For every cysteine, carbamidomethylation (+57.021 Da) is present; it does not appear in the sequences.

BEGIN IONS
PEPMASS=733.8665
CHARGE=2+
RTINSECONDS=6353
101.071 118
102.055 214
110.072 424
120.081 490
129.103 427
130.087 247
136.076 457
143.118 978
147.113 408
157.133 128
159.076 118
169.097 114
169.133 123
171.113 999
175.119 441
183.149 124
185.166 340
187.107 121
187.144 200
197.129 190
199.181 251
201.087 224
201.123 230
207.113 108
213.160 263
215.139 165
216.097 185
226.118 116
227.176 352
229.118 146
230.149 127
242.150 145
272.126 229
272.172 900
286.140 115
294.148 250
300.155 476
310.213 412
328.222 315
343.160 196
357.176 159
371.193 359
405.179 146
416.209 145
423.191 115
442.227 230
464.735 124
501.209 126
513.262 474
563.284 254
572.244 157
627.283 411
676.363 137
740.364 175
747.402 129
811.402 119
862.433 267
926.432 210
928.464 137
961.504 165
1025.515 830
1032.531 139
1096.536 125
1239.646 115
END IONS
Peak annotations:
102.055  immonium E
120.081  immonium F
129.103  y1-H2O
130.087  y1-NH3
143.118  a2
147.113  y1
171.113  b2
201.087  int(EA)
201.123  int(VE-CO)
229.118  int(VE)
230.149  y2-CH4SO
242.150  int(AAV)
272.126  int(EAA)
286.140  int(AVD)
294.148  y2
300.155  b3
357.176  int(AAVD)
371.193  b4
405.179  y3-H2O
423.191  y3
442.227  b5
563.284  y5-CH4SO
627.283  y5
676.363  y6-CH4SO
740.364  y6
747.402  y7-CH4SO
811.402  y7
862.433  y8-CH4SO
926.432  y8
961.504  y9-CH4SO
1032.531  y10-CH4SO
1096.536  y10
Proposed peptides:
#1 AVEAAVDAIGFEM[+15.9949]K (99%)
Chemical formula: C64H103N15O22S | Error: +4.2 ppm | Matched intensity: 52% | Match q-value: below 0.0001 | Protein match: FERM domain-containing protein (tln-1, G5EGK1) | Organism: Caenorhabditis elegans | Measured neutral mass: 1465.718 Da

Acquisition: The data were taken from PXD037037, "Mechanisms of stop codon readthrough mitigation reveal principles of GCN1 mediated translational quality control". Species listed for the study: Caenorhabditis elegans and Homo sapiens. Enzymatic digestion was performed using trypsin. Tandem mass spectra were obtained on Q Exactive HF by means of HCD fragmentation.